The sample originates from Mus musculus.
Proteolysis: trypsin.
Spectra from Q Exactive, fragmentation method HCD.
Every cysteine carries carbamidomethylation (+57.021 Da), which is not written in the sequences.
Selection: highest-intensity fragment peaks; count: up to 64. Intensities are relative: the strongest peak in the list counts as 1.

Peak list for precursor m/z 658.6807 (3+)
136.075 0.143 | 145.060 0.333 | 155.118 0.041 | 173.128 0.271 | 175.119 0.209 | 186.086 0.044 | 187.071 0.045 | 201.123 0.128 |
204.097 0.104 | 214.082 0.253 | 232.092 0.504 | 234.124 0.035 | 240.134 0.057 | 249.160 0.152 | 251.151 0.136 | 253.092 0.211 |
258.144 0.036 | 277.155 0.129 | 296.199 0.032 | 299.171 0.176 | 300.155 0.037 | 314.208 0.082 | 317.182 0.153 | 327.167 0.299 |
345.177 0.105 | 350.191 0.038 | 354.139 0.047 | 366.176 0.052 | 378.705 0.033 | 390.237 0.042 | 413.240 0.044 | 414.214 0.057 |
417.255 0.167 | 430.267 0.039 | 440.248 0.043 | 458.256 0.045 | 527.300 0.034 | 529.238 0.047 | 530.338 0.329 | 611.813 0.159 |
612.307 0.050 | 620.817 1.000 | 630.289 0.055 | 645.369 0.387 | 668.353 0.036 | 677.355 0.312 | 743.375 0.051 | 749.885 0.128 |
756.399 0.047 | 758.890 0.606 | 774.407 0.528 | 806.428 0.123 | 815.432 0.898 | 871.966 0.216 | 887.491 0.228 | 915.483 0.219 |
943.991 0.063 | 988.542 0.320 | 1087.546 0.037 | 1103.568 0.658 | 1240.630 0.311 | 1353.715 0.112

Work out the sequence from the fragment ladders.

With a charge of 3+, the precursor at m/z 658.6807 amounts to 1973.020 Da as a neutral molecule.

Start at 19.018 (water plus a proton) and follow the y series from the C-terminus:
y1 175.119: +156.101 = R
y 417.255: +242.136 = possibly E + L/I, or K + N (order not shown)
y 530.338: +113.083 = L/I
y 645.369: +115.031 = D
y 774.407: +129.038 = E
y 887.491: +113.084 = L/I
y 988.542: +101.051 = T
y 1103.568: +115.026 = D
y 1240.630: +137.062 = H
y 1353.715: +113.085 = L/I
Last y -> MH+ (whole peptide): 620.31 = residues left unassigned

b series from the N-terminal end, starting value H+ (1.007):
b2 145.060: +144.053 = possibly G + S (order not shown)
b3 232.092: +87.032 = S
b4 345.177: +113.085 = L/I
b5 458.256: +113.079 = L/I
b 1087.546: +629.290 = residues left unassigned

b 458.256 plus y 1353.715 differs from the neutral mass plus two protons by 163.06 = Y

Sequence with mass gaps: {144.053}SLLYLHDTLEDL{242.136}R. Any L could be I.

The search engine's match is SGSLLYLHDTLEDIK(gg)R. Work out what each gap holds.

SG weighs 144.053, for the gap of 144.053.
K(gg) weighs 242.138, for the gap of 242.136.
Calculated mass 1973.022 Da; observed 1973.020 Da.

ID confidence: secure
Peak assignments:
- 620.82: y9²⁺
- 815.43: y12²⁺
- 1103.57: y8
- 758.89: y11²⁺
- 774.41: y5
- 232.09: b3
- 645.37: y4
- 145.06: b2
- 530.34: y3
- 988.54: y7
- 677.36: y10²⁺
- 1240.63: y9
- 327.17: b4-H2O
- 173.13: SL-CO internal
- 214.08: b3-H2O
- 887.49: y6
- 915.48: y14²⁺
- 871.97: y13²⁺
- 253.09: HD internal
- 175.12: y1
- 417.26: y2
- 611.81: y9-H2O²⁺
- 317.18: a4
- 249.16: LY-CO internal
- 136.08: imm Y
- 251.15: LH internal
- 277.16: LY internal
- 749.89: y11-H2O²⁺
- 201.12: SL internal
- 806.43: y12-H2O²⁺
- 1353.72: y10
- 345.18: b4
- 204.10: a3
- 314.21: SLL internal
- 943.99: y15²⁺
- 414.21: YLH internal
- 240.13: GSL-H2O internal
- 366.18: LHD internal
- 612.31: y9-NH3²⁺
- 756.40: y5-H2O
- 354.14: HDT internal
- 529.24: YLHD internal
- 458.26: b5
- 440.25: b5-H2O
- 390.24: LLY internal
- 430.27: a5
- 1087.55: b10
- 668.35: y10-H2O²⁺
- 258.14: GSL internal
- 527.30: LYLH internal
- 378.71: y5-H2O²⁺
- 296.20: SLL-H2O internal